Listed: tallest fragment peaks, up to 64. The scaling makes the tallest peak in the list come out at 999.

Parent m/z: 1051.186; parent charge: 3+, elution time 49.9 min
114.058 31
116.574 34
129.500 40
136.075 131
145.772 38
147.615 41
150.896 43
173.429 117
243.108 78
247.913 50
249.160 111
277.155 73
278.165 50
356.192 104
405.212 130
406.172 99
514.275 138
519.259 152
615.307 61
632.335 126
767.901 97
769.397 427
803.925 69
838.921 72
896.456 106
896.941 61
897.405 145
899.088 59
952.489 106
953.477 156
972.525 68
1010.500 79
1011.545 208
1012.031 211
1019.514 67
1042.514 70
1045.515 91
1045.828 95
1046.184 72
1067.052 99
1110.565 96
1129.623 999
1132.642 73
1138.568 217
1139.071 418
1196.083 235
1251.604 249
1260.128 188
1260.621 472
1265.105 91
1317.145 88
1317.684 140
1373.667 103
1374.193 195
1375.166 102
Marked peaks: 116.574 y2^2+ | 136.075 Imm-Y | 243.108 internal QN | 249.160 a2 | 277.155 b2 | 356.192 internal QNI | 405.212 b3 | 406.172 internal YQN | 514.275 y5 | 519.259 b4 | 615.307 b5-17 | 632.335 b5 | 767.901 y15^2+ | 769.397 y8 | 838.921 y17^2+ | 896.456 y18^2+ | 1010.500 y20^2+ | 1045.515 p-17^3+ | 1067.052 y21^2+ | 1110.565 y22^2+ | 1139.071 y23^2+ | 1251.604 y25-18^2+ | 1260.621 y25^2+ | 1317.145 y26^2+ | 1374.193 y27^2+
Top hit: IYQNIQDGSLDLN[Deamidated]AAESGVQHKPSAPQGGR
How sure: 80%
Close rivals: none found
Observed mass: 3150.536 Da

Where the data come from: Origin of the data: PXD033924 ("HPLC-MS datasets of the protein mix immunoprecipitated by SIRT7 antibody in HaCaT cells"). The sample derives from Homo sapiens. Sample conditions: strain: HaCaT; material: keratinocyte cell lysate; medium: DMEM with 10% fetal bovine serum. The proteins underwent trypsin digestion. The instrument in this experiment was Orbitrap Fusion; ions were fragmented by HCD.